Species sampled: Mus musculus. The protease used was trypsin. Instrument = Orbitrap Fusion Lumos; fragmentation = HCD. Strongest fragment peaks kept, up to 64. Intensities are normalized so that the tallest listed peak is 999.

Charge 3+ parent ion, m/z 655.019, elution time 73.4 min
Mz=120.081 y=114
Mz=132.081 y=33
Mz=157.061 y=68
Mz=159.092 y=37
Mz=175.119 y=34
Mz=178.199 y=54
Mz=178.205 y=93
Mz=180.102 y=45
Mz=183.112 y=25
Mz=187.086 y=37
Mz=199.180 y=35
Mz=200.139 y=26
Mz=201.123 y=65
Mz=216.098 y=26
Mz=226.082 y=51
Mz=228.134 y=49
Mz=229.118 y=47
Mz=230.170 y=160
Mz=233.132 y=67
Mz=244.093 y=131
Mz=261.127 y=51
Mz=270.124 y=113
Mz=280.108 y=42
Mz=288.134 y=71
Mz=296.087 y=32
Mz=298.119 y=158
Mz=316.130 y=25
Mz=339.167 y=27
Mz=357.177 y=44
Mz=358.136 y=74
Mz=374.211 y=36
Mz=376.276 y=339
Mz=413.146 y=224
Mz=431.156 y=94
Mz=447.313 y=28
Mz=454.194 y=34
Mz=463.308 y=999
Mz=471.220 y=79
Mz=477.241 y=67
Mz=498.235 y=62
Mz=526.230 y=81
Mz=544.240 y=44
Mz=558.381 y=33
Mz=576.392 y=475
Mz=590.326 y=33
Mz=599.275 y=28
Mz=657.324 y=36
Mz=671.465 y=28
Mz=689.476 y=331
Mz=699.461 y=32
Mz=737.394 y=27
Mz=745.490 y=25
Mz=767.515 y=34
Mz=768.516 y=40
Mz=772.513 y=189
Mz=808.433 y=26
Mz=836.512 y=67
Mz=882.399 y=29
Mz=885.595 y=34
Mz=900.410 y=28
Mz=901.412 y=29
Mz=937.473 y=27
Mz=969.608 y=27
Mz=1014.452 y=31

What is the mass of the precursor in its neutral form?
The calculation (m/z − 1.00728) × 3 returns 1962.035 Da.

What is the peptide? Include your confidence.
1. EWDLLNENIM[Oxidation]LLSK[TMT6plex], 99%

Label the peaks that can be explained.
376.276 (y1) | 463.308 (y2) | 576.392 (y3) | 689.476 (y4) | 836.512 (y5) | 316.130 (b2) | 431.156 (b3) | 544.240 (b4) | 657.324 (b5) | 900.410 (b7) | 1014.452 (b8) | 558.381 (y3-H2O) | 671.465 (y4-H2O) | 772.513 (y5-CH4SO) | 885.595 (y6-CH4SO) | 298.119 (b2-H2O) | 413.146 (b3-H2O) | 526.230 (b4-H2O) | 882.399 (b7-H2O) | 288.134 (a2) | 183.112 (int LS-H2O) | 200.139 (int LN-CO) | 201.123 (int LS) | 216.098 (int NE-CO) | 226.082 (int NE-H2O) | 228.134 (int LN) | 229.118 (int DL) | 233.132 (int IM[Oxidation]-CO) | 244.093 (int NE) | 261.127 (int IM[Oxidation]) | 339.167 (int LNE-H2O) | 357.177 (int LNE) | 358.136 (int NEN) | 374.211 (int IM[Oxidation]L) | 471.220 (int LNEN) | 159.092 (immonium W) | 230.170 (cleaved tag) | 901.412 (b7 M+1)

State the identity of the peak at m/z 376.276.
m/z 376.276 = y1; the last residue (K), charge 1+.

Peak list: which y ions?
y1, y2, y3, y4 and y5.

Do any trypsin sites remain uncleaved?
None present.

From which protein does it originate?
26S proteasome non-ATPase regulatory subunit 12 (Psmd12, Q9D8W5), residues 79 to 92.